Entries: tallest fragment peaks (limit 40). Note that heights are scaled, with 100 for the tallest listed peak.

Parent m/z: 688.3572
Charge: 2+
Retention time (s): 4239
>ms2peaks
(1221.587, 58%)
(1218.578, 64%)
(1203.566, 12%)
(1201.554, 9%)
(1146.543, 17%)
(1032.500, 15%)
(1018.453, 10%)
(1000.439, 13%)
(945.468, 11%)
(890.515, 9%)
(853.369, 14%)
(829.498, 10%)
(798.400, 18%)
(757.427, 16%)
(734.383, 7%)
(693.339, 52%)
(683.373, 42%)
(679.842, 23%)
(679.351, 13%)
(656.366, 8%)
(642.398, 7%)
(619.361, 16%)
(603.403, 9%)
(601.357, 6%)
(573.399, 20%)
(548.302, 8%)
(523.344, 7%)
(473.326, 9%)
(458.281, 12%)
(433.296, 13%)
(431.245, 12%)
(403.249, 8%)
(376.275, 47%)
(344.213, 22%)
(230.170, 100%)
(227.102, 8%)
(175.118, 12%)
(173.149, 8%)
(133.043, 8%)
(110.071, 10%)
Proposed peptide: (+229.16)-NSFDC(+57.02)FK(+229.16)
Conf.: 99%
Runners-up: none found
Elemental formula: C56[13C]8H96N12[15N]2O17S; Error: -0.7 ppm; Bonds covered: 6 of 6; Measured neutral mass: 1374.700 Da; Residues the ladder does not order: none
Peaks accounted for: y1 = 376.275; y2 = 523.344; y3 = 683.373; y4 = 798.400; y5 = 945.468; y6 = 1032.500; b1 = 344.213; b2 = 431.245; b4 = 693.339; b5 = 853.369; b6 = 1000.439; a2 = 403.249; p-H2O 2+ = 679.351; p-NH3 2+ = 679.842; imm C(cam) = 133.043; cleaved tag = 230.170

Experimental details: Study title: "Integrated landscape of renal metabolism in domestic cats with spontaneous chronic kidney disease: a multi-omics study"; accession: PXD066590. Biological source: Felis catus. Recorded for this sample: material: kidney cortex. Enzymatic digestion was performed using trypsin. The data come from Orbitrap Fusion Lumos.